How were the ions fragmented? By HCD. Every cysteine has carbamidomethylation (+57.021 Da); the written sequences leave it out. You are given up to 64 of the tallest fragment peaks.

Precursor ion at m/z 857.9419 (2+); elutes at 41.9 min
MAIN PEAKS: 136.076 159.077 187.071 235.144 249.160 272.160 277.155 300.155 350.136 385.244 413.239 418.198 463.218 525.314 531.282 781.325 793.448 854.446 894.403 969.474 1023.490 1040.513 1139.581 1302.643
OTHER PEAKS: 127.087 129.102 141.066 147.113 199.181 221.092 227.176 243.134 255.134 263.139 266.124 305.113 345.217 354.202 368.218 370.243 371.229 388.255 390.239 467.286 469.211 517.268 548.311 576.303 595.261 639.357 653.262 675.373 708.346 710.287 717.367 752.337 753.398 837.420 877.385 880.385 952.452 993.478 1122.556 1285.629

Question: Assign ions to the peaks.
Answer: 129.102 [y1-H2O]; 136.076 [immonium Y]; 147.113 [y1]; 159.077 [a2]; 187.071 [b2]; 199.181 [LL-CO internal]; 227.176 [LL internal]; 235.144 [YV-CO internal]; 243.134 [EL internal]; 249.160 [LY-CO internal]; 263.139 [YV internal]; 266.124 [HQ internal]; 272.160 [a3]; 277.155 [LY internal]; 300.155 [b3]; 370.243 [y3-H2O]; 371.229 [y3-NH3]; 385.244 [a4]; 388.255 [y3]; 390.239 [LLY internal]; 413.239 [b4]; 525.314 [y4]; 548.311 [a5]; 576.303 [b5]; 639.357 [y5]; 675.373 [b6]; 753.398 [y6]; 837.420 [y7-NH3]; 854.446 [y7]; 952.452 [y8-NH3]; 969.474 [y8]; 1023.490 [y9-NH3]; 1040.513 [y9]; 1122.556 [y10-NH3]; 1139.581 [y10]; 1302.643 [y11]

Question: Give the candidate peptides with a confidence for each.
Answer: GELLYVADTNNHQIK (99%)

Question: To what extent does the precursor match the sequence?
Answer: With a calculated m/z of 857.9416, the error comes to +0.4 ppm.

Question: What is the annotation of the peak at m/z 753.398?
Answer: The m/z 753.398 peak is y6, meaning the last 6 residues (NNHQIK), charge 1+.

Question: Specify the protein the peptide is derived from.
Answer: NHL repeat-containing protein 2 (NHLRC2, Q8NBF2), residues 543 to 557.

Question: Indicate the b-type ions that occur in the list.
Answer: b2, b3, b4, b5 and b6.